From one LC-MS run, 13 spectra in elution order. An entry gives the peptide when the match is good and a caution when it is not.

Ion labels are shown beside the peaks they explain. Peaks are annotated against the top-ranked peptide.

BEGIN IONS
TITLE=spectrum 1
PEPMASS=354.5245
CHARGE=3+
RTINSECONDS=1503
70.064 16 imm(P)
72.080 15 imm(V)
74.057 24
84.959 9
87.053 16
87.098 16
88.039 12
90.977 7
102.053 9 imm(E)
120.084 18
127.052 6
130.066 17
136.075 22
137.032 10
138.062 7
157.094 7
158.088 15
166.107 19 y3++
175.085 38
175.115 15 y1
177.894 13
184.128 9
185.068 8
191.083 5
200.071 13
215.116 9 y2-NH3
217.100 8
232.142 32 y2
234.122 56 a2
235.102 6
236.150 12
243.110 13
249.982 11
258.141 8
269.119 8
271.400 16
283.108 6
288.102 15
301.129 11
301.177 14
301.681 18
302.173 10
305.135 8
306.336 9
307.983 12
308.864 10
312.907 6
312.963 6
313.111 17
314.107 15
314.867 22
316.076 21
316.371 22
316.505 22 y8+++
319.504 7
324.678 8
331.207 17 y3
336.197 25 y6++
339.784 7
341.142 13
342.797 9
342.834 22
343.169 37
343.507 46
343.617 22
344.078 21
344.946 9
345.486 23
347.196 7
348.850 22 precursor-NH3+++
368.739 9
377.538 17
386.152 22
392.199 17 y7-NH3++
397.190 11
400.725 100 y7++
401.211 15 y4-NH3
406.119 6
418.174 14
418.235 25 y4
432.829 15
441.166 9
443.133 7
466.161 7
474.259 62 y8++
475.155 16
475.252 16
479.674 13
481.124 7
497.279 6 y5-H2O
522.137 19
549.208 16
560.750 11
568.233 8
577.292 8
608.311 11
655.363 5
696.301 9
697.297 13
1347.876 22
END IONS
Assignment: NFERPSVGR (probable)
Elemental formula: C45H72N16O14
Bond coverage: 7 of 8
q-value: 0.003
Peptide ends: one end was not made by the enzyme

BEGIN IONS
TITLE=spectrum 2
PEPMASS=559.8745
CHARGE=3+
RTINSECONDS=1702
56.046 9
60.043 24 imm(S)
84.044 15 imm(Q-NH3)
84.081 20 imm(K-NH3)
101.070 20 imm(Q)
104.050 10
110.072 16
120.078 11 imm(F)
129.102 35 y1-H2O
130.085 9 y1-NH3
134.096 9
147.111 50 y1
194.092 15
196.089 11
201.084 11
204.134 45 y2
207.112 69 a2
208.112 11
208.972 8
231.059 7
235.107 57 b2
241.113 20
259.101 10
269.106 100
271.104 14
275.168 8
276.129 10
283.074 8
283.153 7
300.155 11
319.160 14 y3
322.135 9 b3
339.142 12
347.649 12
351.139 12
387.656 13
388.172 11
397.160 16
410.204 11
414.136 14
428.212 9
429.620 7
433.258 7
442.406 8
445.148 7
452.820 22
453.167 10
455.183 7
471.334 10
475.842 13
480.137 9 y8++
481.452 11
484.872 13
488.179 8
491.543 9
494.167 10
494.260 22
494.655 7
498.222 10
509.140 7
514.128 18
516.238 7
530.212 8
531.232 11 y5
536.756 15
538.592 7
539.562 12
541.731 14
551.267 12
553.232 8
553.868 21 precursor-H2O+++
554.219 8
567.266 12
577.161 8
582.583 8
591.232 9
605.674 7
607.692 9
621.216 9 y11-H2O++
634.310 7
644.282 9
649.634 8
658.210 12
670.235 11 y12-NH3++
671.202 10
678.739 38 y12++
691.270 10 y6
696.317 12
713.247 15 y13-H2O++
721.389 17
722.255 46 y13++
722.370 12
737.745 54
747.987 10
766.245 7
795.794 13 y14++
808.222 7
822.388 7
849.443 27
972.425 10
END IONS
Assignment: SFSPQTADDC[+57.0215]PDDGK and a calcium ion in place of two protons (+37.947 Da), position not fixed by the fragments (probable)

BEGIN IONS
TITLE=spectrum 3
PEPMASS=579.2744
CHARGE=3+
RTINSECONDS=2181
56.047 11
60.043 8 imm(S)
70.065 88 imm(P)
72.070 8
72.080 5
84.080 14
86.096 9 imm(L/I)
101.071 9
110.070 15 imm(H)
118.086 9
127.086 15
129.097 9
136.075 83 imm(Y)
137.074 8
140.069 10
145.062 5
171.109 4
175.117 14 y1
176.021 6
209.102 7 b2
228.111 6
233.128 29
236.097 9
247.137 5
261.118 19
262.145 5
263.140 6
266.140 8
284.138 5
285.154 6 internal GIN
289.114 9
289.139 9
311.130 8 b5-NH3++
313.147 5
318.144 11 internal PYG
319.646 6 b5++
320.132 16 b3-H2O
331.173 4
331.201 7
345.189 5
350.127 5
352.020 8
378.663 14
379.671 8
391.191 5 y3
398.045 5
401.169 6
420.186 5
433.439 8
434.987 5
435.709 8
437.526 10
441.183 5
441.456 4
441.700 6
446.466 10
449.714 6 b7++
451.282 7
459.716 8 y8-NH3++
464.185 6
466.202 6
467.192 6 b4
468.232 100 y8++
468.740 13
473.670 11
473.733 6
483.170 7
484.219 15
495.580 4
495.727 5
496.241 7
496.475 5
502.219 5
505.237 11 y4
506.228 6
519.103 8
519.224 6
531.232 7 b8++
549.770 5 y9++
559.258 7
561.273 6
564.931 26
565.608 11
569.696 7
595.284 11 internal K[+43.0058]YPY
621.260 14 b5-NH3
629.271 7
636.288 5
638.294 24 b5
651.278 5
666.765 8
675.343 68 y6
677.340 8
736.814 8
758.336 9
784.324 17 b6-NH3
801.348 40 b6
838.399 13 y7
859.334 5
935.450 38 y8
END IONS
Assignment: HAEEK[+43.0058]YPYGINESR (probable)
Elemental formula: C75H110N22O26
Bond coverage: 9 of 13
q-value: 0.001

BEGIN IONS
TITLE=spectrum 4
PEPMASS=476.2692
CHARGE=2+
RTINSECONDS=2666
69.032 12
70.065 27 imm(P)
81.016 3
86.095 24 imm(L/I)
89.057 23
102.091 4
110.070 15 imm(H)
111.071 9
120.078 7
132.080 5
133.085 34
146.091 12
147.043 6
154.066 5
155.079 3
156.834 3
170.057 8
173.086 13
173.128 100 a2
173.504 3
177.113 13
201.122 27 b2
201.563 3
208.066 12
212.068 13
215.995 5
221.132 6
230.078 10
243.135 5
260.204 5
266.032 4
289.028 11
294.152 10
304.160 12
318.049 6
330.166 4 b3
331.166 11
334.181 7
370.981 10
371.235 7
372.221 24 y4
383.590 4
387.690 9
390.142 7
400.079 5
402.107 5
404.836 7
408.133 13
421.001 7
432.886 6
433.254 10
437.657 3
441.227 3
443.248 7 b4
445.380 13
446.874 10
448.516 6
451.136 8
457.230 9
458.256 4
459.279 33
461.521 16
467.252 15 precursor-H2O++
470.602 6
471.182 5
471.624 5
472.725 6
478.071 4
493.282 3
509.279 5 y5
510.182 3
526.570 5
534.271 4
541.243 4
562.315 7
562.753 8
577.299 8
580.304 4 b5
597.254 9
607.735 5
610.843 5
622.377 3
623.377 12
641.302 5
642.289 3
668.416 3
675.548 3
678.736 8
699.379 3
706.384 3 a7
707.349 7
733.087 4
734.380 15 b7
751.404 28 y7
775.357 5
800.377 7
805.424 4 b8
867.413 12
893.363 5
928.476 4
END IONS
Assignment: SIELHPGAK (probable)
Elemental formula: C42H70N12O13
Bond coverage: 6 of 8
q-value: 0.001
Peptide ends: one end was not made by the enzyme

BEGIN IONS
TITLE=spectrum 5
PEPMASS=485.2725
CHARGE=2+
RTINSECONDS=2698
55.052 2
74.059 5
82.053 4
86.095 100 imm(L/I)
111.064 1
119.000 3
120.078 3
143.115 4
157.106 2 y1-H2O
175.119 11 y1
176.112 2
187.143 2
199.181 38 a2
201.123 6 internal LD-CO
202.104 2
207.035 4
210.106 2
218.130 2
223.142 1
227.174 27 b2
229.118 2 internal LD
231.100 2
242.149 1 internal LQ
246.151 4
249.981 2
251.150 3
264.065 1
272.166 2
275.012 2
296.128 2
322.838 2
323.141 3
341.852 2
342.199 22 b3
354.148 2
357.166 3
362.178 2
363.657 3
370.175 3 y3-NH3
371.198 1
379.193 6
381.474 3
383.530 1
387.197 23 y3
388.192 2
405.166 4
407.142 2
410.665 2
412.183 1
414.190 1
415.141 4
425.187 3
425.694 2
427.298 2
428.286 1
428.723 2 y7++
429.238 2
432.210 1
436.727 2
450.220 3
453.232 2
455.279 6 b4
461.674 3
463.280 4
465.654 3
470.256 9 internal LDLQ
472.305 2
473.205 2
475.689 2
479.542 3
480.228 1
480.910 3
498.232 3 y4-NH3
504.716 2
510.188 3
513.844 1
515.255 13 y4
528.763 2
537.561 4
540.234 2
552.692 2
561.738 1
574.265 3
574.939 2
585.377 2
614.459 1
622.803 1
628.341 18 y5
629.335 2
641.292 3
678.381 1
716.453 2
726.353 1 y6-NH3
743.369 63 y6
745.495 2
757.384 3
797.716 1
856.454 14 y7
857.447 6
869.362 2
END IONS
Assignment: ILDLQPDR (secure)
Elemental formula: C42H72N12O14
Bond coverage: 6 of 7
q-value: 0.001
Peptide ends: one end was not made by the enzyme

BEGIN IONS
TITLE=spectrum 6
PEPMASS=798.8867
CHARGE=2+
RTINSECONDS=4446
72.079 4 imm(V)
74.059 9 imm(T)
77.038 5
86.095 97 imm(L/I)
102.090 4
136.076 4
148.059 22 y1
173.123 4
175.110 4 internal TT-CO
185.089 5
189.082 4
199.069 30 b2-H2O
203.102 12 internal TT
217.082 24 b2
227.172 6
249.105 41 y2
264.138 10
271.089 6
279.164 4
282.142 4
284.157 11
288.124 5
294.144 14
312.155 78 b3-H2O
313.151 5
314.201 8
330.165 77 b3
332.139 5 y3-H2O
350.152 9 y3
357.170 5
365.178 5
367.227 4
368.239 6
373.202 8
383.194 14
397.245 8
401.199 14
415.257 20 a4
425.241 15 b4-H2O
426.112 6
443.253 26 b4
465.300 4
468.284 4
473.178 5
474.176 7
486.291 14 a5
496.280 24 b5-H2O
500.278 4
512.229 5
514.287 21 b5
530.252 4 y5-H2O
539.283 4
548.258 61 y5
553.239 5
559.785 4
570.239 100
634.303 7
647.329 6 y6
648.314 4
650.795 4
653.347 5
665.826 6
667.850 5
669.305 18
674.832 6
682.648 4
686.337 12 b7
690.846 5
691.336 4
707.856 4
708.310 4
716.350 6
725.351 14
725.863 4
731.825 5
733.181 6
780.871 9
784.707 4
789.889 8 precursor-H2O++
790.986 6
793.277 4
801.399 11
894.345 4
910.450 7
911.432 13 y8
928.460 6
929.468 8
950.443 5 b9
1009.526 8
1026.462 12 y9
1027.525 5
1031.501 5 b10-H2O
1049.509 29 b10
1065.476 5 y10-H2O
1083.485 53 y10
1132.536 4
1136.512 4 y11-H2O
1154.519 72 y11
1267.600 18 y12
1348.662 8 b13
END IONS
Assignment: ESIIAGDIEVPTTTE and a sodium ion in place of a proton (+21.982 Da), position not fixed by the fragments (probable)

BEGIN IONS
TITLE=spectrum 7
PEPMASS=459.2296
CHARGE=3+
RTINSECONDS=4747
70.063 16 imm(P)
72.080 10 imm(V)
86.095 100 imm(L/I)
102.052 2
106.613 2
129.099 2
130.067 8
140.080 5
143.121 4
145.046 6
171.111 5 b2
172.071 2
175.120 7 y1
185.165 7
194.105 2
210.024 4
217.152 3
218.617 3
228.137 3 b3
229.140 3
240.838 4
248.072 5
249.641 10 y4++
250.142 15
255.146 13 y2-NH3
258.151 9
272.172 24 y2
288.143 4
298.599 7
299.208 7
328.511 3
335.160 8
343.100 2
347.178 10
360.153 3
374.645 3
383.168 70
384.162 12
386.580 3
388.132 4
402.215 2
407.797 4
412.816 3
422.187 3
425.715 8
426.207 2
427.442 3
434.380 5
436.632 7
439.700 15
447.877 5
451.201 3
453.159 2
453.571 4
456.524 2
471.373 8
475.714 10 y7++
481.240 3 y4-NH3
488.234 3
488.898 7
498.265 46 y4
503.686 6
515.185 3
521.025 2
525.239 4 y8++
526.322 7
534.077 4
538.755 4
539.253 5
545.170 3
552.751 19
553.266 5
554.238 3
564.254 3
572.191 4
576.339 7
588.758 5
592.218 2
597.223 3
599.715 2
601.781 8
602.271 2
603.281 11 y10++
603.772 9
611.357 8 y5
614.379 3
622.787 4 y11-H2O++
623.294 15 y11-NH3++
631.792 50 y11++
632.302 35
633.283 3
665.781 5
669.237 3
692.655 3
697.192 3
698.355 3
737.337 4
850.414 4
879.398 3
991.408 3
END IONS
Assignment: LGGVVWDLPEPR with a calcium ion in place of two protons (+37.947 Da) (unlocalised) (probable)

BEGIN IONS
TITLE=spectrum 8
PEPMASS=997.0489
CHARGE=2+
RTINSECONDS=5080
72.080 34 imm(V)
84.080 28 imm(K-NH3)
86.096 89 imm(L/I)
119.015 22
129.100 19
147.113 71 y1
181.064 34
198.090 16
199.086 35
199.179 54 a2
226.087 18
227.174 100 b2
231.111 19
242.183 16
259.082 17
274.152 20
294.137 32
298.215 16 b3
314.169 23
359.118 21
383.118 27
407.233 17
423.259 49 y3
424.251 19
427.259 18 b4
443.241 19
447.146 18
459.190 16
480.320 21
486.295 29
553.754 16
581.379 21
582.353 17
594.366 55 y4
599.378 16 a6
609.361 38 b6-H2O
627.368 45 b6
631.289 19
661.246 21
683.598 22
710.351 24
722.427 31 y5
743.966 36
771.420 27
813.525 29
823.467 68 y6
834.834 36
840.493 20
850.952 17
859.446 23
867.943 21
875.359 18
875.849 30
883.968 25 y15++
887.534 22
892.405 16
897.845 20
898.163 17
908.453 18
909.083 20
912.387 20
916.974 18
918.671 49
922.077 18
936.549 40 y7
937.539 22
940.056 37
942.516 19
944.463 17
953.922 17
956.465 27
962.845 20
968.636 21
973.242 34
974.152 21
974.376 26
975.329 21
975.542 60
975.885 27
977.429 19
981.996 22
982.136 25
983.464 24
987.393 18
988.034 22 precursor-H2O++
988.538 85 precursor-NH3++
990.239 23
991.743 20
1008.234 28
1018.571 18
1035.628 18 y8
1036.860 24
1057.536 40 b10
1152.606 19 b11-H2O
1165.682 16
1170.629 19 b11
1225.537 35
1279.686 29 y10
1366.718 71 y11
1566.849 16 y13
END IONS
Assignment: ILAESLSDEVLTQK[+43.0058]YIK (probable)
Elemental formula: C89H149N21O30
Bond coverage: 12 of 16
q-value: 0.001

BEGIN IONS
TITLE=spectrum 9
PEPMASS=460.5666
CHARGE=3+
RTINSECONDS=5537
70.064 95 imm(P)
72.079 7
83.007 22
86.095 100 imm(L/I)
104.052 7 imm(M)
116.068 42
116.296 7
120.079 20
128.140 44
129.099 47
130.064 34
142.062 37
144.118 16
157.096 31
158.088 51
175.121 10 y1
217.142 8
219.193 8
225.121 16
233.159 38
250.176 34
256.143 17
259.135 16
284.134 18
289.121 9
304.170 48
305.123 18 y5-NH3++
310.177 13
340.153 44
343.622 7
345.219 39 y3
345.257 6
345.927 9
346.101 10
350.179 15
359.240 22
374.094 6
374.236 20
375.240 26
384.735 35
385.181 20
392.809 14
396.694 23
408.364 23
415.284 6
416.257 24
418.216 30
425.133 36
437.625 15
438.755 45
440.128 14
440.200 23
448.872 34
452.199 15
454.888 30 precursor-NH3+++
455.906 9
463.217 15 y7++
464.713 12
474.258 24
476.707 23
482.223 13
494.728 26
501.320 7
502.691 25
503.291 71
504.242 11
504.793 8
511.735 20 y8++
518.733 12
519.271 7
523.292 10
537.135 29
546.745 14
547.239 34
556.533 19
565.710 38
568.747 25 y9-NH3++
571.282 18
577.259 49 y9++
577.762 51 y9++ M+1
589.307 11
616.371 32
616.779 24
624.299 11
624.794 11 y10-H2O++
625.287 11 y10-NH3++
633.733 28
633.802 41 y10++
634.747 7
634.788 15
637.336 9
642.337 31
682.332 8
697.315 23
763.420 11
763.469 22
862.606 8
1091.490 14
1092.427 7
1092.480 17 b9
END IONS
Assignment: ILMPWLNEGIR plus a calcium ion in place of two protons (+37.947 Da), site not determined (uncertain)

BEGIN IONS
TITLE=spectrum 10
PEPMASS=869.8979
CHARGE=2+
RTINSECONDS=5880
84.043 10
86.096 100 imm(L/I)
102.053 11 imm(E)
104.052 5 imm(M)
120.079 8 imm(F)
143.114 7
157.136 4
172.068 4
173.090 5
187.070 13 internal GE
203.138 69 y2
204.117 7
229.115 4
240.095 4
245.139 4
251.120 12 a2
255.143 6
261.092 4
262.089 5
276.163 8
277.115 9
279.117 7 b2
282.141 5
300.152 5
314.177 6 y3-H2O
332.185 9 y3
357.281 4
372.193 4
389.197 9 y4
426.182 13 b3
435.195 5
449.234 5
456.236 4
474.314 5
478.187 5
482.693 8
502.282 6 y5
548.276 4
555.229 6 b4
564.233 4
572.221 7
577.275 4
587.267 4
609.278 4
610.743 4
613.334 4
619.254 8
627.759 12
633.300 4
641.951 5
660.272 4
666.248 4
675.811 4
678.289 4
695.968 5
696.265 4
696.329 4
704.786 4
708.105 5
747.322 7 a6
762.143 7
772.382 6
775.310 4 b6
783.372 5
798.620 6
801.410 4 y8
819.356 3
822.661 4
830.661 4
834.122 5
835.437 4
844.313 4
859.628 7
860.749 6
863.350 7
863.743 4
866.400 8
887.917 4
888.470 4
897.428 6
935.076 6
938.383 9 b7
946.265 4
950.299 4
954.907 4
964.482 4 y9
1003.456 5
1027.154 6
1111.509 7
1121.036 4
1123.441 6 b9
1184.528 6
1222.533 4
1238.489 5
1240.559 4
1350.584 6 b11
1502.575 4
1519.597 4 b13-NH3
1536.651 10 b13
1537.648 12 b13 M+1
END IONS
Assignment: FMFEYGYANNLGELA (secure)
Elemental formula: C81H111N17O24S
Bond coverage: 10 of 14
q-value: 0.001
Peptide ends: one end was not made by the enzyme

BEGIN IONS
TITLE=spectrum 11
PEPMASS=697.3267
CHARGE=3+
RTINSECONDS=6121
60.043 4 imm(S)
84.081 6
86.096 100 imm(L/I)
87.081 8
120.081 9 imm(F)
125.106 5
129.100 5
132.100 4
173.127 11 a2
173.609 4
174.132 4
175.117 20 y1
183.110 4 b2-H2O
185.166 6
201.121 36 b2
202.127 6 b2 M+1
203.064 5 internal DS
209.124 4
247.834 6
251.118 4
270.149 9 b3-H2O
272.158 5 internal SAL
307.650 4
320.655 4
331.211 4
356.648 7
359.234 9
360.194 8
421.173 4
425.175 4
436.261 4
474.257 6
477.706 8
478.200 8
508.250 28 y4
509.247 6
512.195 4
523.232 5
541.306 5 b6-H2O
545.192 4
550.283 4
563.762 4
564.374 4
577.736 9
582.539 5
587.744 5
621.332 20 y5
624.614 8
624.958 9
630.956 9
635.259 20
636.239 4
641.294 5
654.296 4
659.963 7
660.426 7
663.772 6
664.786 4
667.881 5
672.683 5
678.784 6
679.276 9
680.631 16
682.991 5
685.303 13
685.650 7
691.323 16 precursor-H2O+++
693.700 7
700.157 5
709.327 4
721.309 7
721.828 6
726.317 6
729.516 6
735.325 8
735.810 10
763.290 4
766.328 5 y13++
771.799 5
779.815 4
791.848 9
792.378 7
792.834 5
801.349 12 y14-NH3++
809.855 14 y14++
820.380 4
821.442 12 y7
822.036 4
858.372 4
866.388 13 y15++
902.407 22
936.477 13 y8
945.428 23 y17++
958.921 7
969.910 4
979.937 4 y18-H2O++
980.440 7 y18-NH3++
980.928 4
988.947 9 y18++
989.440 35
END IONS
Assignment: LSSALSDLEEADSLIGFER + a calcium ion in place of two protons (+37.947 Da) (site open) (probable)

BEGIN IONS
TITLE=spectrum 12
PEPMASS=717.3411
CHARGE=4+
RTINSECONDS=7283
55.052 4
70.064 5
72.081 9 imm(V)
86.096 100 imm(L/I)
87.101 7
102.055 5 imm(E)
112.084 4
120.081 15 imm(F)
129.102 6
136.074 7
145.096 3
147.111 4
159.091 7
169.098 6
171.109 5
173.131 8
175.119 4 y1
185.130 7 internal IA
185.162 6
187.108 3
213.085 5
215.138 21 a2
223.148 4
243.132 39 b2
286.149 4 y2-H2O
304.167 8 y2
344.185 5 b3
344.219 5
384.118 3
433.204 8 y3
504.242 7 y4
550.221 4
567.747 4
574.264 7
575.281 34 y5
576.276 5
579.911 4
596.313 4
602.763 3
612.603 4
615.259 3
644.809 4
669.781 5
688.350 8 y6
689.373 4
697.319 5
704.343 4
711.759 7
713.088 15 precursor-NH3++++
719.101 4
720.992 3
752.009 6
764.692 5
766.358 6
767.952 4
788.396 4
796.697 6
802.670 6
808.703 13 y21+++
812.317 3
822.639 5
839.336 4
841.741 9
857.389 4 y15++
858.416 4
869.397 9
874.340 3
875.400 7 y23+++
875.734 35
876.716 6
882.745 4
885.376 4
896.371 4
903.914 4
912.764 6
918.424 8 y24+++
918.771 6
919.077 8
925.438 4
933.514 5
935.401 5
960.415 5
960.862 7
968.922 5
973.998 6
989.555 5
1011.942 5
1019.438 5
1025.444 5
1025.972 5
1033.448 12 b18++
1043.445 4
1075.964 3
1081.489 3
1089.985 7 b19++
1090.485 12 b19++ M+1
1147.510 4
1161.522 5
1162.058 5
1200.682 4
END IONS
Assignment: LETVESELHDIAVEEGEFLLAAEER and a calcium ion in place of two protons (+37.947 Da), position not fixed by the fragments (probable)

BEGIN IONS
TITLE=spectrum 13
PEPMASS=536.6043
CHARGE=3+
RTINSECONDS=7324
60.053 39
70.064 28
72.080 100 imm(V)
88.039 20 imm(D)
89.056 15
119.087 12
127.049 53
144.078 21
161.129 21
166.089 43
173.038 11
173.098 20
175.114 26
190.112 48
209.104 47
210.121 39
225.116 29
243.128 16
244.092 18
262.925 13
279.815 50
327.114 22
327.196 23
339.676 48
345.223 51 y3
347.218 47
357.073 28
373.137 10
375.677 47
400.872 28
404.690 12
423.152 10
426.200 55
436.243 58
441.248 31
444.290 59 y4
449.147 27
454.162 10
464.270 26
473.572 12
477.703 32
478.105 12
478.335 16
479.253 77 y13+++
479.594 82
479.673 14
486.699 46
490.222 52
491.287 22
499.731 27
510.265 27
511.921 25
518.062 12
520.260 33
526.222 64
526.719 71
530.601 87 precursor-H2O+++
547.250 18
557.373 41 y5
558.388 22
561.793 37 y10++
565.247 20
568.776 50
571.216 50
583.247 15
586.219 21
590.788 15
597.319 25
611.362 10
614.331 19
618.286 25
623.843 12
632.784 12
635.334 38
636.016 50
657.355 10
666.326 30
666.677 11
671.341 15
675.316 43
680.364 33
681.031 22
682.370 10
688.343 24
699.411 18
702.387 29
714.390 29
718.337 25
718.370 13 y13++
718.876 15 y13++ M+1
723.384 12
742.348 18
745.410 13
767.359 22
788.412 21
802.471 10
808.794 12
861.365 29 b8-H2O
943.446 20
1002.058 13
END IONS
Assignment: GDELAELLGDLVIGR with a calcium ion in place of two protons (+37.947 Da); the site is not settled (uncertain)

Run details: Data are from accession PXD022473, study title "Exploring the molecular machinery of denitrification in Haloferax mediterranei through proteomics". Material from Haloferax mediterranei ATCC 33500 was analysed. Digestion protease: trypsin. How were the ions fragmented? By CID.